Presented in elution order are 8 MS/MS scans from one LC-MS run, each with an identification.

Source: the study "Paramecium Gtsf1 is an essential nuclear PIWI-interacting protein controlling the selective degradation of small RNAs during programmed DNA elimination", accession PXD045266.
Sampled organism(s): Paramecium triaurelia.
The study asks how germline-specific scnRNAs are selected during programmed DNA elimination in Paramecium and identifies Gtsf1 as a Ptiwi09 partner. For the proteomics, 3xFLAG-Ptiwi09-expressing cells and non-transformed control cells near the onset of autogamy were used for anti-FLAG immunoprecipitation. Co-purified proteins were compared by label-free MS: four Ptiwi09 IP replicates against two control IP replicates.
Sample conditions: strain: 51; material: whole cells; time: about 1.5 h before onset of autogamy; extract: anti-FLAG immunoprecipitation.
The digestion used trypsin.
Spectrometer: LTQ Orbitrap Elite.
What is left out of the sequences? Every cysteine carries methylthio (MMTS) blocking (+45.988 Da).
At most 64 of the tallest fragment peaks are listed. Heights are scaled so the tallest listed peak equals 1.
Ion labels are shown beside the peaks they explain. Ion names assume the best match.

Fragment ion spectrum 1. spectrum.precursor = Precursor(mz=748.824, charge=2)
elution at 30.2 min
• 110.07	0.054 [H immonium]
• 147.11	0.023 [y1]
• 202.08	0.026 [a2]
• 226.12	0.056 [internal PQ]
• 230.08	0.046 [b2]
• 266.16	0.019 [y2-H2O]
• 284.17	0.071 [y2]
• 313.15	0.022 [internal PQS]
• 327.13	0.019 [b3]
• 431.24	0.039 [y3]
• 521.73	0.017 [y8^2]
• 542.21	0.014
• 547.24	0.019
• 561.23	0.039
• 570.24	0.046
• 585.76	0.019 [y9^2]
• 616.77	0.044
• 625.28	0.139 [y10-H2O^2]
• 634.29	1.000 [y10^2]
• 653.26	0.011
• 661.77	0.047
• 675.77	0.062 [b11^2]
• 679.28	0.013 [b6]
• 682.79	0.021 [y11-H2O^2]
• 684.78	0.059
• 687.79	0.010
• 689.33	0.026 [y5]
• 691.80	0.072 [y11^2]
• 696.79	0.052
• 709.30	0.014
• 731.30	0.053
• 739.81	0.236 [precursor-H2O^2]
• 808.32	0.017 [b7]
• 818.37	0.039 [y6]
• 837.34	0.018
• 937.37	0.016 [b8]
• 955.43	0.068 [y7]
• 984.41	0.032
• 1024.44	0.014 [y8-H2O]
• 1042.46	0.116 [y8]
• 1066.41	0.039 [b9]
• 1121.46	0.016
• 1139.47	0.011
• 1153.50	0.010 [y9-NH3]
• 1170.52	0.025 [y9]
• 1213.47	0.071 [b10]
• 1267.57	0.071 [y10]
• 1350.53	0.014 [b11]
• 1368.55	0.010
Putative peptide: NDPQSHEEEFHK
Certainty: 99%

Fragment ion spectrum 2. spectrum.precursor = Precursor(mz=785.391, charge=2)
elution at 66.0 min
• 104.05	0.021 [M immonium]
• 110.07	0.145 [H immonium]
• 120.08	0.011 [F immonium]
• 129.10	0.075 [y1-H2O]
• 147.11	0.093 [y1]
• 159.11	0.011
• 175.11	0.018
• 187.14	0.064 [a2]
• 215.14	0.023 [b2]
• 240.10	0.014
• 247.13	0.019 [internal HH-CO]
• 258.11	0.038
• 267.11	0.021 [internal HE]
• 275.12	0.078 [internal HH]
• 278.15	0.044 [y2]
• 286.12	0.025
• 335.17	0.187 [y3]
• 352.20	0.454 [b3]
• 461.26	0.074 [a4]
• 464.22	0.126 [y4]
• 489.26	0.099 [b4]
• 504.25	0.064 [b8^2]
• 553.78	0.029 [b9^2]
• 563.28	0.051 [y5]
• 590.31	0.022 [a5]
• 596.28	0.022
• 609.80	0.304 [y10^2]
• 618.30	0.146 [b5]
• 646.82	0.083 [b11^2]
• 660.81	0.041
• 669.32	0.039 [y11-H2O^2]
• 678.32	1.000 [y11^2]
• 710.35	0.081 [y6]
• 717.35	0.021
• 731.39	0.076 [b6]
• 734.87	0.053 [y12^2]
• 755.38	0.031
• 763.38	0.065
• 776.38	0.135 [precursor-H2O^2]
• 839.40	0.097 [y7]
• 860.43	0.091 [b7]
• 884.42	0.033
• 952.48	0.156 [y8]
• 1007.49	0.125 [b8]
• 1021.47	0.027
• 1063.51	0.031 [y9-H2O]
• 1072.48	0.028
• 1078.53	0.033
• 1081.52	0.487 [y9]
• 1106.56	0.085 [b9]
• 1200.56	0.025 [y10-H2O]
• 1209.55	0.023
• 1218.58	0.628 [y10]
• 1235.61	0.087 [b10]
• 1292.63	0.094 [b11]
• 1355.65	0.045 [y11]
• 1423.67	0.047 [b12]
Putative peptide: TLHHEIEFVEGMK
Certainty: 99%

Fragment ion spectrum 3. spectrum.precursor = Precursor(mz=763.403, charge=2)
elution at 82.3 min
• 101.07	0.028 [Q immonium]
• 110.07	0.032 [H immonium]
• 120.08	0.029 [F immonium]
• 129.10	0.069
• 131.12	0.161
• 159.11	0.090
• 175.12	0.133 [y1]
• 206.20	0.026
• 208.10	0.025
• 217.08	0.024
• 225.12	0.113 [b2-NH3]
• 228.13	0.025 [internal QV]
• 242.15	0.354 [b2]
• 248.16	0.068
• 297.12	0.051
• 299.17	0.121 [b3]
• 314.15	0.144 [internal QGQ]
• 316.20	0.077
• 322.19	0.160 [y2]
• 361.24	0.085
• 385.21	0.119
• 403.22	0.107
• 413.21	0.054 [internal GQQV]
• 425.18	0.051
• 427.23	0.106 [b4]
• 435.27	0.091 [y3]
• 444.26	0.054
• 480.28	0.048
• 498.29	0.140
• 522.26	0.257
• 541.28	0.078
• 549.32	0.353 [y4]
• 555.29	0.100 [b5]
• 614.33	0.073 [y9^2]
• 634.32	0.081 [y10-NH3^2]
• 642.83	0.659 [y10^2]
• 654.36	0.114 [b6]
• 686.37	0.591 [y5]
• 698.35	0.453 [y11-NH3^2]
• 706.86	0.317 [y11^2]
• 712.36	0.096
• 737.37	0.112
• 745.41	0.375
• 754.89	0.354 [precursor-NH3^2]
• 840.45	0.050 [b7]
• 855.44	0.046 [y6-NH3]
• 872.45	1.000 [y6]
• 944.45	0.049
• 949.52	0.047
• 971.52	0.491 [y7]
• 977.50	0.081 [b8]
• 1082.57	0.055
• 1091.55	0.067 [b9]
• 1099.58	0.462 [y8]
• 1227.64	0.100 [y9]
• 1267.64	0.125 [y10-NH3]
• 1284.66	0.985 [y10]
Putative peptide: LQGQQVWHNIFR
Certainty: 99%

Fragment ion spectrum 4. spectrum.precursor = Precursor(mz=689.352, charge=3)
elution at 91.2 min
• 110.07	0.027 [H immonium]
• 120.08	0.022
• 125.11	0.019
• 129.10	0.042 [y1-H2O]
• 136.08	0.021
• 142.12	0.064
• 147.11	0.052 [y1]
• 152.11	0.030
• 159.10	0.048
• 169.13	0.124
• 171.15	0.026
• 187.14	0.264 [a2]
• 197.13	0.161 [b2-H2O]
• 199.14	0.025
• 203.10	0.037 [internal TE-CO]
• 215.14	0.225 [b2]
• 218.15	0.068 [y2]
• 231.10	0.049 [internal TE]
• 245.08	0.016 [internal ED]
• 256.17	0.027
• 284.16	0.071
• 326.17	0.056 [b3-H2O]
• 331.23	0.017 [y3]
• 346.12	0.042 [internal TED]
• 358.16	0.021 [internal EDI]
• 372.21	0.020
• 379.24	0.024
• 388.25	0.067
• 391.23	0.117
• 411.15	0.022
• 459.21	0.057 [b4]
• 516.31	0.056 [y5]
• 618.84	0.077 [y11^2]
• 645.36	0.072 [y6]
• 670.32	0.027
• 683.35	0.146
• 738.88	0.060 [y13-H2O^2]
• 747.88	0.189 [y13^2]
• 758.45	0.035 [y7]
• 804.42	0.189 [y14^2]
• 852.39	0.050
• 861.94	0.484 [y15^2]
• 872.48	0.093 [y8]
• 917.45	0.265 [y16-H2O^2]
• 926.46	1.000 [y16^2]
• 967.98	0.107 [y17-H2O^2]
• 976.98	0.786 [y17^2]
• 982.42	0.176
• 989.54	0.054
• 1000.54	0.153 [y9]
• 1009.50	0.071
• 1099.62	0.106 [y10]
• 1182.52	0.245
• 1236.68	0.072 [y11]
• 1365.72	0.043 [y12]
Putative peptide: LTEDIEEHVQNLEQGLAK
Certainty: 99%

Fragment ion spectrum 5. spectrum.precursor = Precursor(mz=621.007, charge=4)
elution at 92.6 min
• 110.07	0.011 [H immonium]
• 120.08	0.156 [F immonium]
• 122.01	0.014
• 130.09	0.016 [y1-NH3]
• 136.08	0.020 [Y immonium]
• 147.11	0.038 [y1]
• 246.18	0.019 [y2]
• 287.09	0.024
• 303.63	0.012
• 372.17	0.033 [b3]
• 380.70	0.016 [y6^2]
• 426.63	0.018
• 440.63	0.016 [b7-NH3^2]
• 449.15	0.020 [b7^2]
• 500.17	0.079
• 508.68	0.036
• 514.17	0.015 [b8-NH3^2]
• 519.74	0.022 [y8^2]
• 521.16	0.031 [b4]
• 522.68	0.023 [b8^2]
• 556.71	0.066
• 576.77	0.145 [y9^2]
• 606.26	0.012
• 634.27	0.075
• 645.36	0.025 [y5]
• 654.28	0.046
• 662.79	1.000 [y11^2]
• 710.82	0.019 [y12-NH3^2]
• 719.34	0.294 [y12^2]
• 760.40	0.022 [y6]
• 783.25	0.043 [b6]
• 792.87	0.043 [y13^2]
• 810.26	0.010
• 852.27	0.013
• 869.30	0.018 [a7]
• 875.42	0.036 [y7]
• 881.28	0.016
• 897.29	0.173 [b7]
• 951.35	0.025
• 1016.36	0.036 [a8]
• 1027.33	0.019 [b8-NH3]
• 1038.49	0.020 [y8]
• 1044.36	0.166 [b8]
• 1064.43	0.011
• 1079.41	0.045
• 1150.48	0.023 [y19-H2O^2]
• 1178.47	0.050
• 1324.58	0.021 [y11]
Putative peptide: YAHCLCNFIGDNYDDRDQVK
Certainty: 99%

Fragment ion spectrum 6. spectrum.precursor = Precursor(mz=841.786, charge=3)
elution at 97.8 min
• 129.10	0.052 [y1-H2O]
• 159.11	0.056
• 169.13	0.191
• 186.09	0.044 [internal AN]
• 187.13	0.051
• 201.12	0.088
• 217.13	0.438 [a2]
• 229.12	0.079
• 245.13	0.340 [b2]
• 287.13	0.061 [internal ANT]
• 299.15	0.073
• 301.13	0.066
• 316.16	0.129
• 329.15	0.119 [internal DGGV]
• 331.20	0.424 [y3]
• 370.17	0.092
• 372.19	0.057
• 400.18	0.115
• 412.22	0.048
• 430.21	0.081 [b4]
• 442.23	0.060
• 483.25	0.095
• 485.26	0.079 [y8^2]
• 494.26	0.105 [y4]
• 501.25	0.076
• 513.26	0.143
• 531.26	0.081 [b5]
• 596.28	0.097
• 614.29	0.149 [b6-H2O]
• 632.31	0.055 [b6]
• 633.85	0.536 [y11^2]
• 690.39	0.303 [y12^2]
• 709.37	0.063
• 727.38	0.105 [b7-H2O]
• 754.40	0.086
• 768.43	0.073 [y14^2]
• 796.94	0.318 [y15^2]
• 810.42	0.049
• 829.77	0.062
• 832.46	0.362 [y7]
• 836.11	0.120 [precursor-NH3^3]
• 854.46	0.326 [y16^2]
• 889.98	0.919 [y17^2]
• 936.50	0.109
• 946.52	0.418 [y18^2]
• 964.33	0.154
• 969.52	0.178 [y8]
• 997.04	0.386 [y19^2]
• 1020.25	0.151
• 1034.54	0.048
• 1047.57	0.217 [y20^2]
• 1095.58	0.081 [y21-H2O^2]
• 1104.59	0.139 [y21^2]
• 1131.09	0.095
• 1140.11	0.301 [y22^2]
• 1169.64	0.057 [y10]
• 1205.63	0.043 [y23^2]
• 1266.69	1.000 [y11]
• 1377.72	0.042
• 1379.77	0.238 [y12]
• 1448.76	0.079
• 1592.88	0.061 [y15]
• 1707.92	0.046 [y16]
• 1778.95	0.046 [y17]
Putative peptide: LMANTTIADGGVLPSIHPQLYPSK
Certainty: 90%

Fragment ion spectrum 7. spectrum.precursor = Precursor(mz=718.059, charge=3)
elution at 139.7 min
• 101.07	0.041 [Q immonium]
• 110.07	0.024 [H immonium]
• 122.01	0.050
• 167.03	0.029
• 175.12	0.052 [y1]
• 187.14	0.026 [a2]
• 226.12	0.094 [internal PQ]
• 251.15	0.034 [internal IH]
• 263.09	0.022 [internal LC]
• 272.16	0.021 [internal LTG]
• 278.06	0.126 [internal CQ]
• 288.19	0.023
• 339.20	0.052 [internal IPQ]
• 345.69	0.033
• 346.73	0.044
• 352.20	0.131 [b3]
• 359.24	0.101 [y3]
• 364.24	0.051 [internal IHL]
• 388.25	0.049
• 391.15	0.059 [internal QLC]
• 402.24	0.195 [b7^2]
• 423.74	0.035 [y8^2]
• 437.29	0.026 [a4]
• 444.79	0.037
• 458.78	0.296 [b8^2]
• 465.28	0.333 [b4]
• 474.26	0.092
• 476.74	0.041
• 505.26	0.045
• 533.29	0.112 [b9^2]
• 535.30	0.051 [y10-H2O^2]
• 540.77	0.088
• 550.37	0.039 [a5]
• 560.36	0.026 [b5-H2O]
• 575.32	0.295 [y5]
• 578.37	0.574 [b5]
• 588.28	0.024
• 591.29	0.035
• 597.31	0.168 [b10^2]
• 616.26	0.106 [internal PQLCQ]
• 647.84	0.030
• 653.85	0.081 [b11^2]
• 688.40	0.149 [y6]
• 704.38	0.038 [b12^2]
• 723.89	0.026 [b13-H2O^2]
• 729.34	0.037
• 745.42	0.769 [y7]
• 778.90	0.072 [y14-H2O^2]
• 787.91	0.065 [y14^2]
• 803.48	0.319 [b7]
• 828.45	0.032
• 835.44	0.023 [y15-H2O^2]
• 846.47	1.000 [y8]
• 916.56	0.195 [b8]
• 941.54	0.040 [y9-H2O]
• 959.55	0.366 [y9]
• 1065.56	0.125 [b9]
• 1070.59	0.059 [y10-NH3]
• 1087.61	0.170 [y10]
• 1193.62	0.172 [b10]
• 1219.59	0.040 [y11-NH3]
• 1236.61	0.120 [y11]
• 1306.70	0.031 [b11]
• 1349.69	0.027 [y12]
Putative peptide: TIHLIPQLCQLTGLTDAIR
Certainty: 99%

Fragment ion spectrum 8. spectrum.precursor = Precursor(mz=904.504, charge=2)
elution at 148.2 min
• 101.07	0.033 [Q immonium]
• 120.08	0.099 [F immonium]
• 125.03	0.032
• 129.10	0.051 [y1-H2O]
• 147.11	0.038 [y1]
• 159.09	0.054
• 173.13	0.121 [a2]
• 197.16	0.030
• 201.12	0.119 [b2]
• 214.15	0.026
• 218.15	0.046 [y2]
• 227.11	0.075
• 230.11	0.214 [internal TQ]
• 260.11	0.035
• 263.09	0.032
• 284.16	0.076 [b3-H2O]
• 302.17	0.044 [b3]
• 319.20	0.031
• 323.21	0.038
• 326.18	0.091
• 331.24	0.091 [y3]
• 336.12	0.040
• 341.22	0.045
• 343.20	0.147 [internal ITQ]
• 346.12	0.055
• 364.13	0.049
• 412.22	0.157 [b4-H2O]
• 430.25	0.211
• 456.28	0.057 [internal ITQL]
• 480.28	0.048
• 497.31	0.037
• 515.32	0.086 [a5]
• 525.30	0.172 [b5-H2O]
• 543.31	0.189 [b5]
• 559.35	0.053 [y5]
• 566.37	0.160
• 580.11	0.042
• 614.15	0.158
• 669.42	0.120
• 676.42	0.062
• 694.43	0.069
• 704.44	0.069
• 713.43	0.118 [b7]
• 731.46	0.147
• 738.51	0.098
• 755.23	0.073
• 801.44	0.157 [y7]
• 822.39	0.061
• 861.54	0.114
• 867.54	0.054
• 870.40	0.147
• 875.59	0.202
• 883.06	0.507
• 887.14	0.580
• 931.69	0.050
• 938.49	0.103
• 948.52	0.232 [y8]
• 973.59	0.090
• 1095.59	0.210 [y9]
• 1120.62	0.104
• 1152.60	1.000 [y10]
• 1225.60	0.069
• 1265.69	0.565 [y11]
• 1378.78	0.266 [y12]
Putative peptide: SITQLLGFFNQEVLAK
Certainty: 99%